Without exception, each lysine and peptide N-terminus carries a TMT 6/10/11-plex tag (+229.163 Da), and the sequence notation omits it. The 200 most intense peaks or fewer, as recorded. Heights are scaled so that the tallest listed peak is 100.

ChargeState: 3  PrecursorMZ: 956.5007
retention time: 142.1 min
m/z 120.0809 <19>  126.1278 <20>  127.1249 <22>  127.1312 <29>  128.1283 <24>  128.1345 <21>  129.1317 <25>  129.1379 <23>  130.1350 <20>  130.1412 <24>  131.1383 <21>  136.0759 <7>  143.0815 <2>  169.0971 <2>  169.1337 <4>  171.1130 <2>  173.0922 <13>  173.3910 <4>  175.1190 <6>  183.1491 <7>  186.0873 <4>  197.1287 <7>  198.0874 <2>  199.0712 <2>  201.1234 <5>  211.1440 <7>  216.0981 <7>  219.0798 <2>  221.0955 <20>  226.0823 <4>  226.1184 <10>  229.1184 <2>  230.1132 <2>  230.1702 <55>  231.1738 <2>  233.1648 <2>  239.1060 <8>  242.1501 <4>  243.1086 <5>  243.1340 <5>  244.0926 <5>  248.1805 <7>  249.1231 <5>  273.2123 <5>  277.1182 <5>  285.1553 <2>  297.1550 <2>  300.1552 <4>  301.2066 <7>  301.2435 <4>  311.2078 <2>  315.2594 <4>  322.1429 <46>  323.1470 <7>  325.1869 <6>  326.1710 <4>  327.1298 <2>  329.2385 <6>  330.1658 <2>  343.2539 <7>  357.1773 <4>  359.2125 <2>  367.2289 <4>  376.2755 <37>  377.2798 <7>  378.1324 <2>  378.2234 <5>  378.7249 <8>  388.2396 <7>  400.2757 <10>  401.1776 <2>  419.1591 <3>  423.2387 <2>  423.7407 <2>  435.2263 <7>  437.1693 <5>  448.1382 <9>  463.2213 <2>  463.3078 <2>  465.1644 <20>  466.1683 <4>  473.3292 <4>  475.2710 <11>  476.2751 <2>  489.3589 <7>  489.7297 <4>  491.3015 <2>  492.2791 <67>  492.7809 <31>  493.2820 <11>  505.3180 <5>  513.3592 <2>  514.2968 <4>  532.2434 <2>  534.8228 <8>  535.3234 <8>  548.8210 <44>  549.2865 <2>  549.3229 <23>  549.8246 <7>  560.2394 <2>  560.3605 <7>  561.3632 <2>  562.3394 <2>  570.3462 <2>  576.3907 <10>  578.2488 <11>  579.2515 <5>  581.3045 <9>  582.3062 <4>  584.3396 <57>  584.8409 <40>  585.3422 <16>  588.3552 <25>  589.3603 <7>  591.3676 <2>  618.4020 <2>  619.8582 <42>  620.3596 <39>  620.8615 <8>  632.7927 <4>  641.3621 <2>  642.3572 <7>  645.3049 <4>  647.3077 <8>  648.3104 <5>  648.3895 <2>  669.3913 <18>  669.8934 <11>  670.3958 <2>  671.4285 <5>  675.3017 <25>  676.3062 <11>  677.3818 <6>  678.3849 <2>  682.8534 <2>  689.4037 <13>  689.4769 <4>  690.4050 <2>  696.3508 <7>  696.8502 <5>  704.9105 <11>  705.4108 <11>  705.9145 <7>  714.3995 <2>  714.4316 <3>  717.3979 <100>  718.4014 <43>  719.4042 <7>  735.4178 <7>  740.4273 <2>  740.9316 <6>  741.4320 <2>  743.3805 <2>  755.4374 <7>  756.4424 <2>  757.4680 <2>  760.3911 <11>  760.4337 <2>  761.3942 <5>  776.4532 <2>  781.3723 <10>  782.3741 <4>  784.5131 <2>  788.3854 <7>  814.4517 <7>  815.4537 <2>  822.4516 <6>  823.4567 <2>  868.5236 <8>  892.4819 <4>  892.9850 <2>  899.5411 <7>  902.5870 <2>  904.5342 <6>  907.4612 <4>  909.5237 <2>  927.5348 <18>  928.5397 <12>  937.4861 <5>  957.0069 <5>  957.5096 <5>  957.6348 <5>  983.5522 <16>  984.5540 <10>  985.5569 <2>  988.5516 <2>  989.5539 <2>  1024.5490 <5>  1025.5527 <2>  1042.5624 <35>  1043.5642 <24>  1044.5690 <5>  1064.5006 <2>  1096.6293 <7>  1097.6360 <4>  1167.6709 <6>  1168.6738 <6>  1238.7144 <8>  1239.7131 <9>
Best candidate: HFQLLDLAAVAAAAAATASSGQSQNAGP (0.90)
Modifications: only the fixed ones | Chemical formula: C121[13C]4H200N35[15N]O41 | Theoretical neutral mass: 2866.4776 Da | Mass error: +0.9 ppm | Explained intensity: 47% | Bond coverage: 13 of 27 | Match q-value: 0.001 | From protein: Suppressor of variegation 2-10, isoform I (Su(var)2-10, A1Z7P5) | Species: Drosophila melanogaster | Neutral mass: 2866.480 Da | Order taken from the database: A13-A26, G27-P28
Marked peaks: immonium F (120.0809); reporter (126.1278); reporter (127.1249); reporter (127.1312); reporter (128.1283); reporter (128.1345); reporter (129.1317); reporter (129.1379); reporter (130.1350); reporter (130.1412); reporter (131.1383); y2+ (173.0922); y3-H2O+ (226.1184); cleaved tag (230.1702); cleaved tag 13C (231.1738); internal-AAV (242.1501); internal-NAG (243.1086); internal-AAAA (285.1553); internal-DLA (300.1552); b1+ (367.2289); b4++ (378.2234); internal-GQSQ (401.1776); b6++ (492.2791); b6++ 13C (492.7809); b6++ 13C2 (493.2820); b2+ (514.2968); b7++ (548.8210); b7++ 13C (549.3229); b7++ 13C2 (549.8246); b8++ (584.3396); b8++ 13C (584.8409); b8++ 13C2 (585.3422); b9++ (619.8582); b9++ 13C (620.3596); b9++ 13C2 (620.8615); b3+ (642.3572); b10++ (669.3913); b10++ 13C (669.8934); b10++ 13C2 (670.3958); b11++ (704.9105); b11++ 13C (705.4108); b11++ 13C2 (705.9145); b12++ (740.4273); b4+ (755.4374); b4+ 13C (756.4424); b5+ (868.5236); b6+ (983.5522); b6+ 13C (984.5540); b6+ 13C2 (985.5569); b7+ (1096.6293); b7+ 13C (1097.6360); b8+ (1167.6709); b8+ 13C (1168.6738); b9+ (1238.7144); b9+ 13C (1239.7131)

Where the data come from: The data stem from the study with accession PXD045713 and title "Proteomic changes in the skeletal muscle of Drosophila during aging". In terms of species, the sample is from Drosophila melanogaster. The proteins had been digested by trypsin. Which instrument and fragmentation? Orbitrap Fusion and HCD.